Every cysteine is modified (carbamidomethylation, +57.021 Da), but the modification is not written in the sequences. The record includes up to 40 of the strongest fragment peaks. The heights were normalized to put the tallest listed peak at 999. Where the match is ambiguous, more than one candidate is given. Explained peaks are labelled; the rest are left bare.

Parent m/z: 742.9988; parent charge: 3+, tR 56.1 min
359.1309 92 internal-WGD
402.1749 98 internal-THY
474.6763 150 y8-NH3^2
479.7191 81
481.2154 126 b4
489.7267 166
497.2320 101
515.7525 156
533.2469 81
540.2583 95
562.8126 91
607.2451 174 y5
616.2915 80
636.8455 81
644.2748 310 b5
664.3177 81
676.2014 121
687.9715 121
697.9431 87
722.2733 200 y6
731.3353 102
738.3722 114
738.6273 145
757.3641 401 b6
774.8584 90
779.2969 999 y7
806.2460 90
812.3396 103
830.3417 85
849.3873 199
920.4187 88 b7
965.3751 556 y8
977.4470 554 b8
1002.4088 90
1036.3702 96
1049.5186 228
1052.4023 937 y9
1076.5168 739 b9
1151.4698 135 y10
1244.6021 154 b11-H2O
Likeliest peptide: NQTHYIYGVVSWGDNCGEK (0.99)
Calculated monoisotopic mass: 2225.9800 Da
Mass error: -2.4 ppm
Backbone bonds with an ion: 11 of 18
Observed mass: 2225.975 Da
Order not fixed by the main ion series: N1-H4, N15-K19

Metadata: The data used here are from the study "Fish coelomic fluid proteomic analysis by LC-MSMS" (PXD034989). Peptides were generated by digestion with trypsin. Data were collected on timsTOF Pro.